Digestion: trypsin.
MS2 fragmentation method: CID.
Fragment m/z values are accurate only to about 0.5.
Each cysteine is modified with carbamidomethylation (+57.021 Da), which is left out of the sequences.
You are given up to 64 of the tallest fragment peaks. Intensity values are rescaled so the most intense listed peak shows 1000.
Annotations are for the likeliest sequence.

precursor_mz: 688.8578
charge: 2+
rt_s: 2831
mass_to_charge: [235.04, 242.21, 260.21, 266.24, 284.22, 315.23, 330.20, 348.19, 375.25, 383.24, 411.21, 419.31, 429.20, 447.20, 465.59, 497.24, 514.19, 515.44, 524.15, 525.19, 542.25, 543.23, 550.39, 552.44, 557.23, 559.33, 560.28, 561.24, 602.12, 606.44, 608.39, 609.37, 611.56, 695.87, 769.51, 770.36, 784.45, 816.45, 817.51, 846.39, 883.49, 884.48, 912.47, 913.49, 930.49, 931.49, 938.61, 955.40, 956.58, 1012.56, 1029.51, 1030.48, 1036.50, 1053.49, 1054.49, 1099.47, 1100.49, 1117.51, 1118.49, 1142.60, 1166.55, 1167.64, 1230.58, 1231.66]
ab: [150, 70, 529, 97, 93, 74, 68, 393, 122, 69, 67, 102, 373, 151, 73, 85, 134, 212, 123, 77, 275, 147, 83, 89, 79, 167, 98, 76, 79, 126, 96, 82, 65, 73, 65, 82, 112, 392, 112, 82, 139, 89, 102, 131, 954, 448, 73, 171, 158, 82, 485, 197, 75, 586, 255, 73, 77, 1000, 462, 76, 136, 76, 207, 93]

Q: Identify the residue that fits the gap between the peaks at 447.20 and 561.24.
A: Gap of 114.04 observed, consistent with residue mass 114.04 for asparagine (N).

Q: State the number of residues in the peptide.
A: Residues: 12.

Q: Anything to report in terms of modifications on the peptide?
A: Yes, namely oxidation on M1.

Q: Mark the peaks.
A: y2 +IK 260.21, y3 +D 375.25, y7 816.45, y8 +N 930.49, y8(2+) 465.59, y9 +V 1029.51, y9(2+) 515.44, y10 +L 1142.60, b2 +M[+15.9949]S 235.04, b3 +L 348.19, b4 +V 447.20, b5 +N 561.24, b10 1117.51, b10(2+) 559.33, b11 +I 1230.58, y2-H2O 242.21, y8-H2O 912.47, y8-NH3 913.49, y9-NH3 1012.56, y11-H2O(2+) 606.44, b3-H2O 330.20, b4-H2O 429.20, b7-NH3 769.51, b10-H2O 1099.47, b10-NH3 1100.49, a4 419.31, y7 M+1 817.51, y8 M+1 931.49, y9 M+1 1030.48, b10 M+1 1118.49, b11 M+1 1231.66

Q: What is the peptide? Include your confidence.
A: M[+15.9949]SLVNKPSEDIK, 99%

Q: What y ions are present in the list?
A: y2, y3, y7, y8, y9 and y10.

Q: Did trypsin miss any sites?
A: Zero.

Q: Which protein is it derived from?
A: Beta sliding clamp (B9G79_00140, A0A1Z3N3P9, Bdellovibrio bacteriovorus), residues 177 to 188.

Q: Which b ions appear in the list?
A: b2, b3, b4, b5, b10 and b11.